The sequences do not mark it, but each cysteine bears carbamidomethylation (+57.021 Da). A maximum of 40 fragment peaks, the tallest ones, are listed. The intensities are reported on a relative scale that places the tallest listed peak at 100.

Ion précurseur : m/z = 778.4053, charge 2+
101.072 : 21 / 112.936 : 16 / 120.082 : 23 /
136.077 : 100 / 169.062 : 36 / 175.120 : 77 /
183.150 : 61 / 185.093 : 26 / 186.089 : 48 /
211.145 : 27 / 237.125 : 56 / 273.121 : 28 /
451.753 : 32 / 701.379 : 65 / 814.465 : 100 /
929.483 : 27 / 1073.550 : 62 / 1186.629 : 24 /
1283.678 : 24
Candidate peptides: {"GQSPLGSDLGPQMLR": "99%"}
Modified residues: none | Formula: C65H110N20O22S | Theoretical neutral mass: 1554.7824 Da | Precursor mass error: +8.7 ppm | Intensity explained: 73% | Cleavages seen: 8 of 14 | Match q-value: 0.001 | From protein: Cartilage oligomeric matrix protein (COMP, P49747) | Position in protein: 22-36 | Protein's organism: Homo sapiens | Order not shown by the fragments: G1-Q2, G6-S7, G10-L14
Interpreted peaks: y1 at 175.12 | y6 at 701.38 | y7 at 814.47 | y8 at 929.48 | y10 at 1073.55 | y11 at 1186.63 | y12 at 1283.68 | b2 at 186.09 | b3 at 273.12 | b2-NH3 at 169.06 | internal PL-CO at 183.15 | internal SP at 185.09 | internal PL at 211.15 | immonium Q at 101.07

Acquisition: The sample is from Homo sapiens. Conditions of this sample: material: articular cartilage; extract: middle zone. Digestion enzyme: trypsin. Tandem mass spectra were obtained on Q Exactive.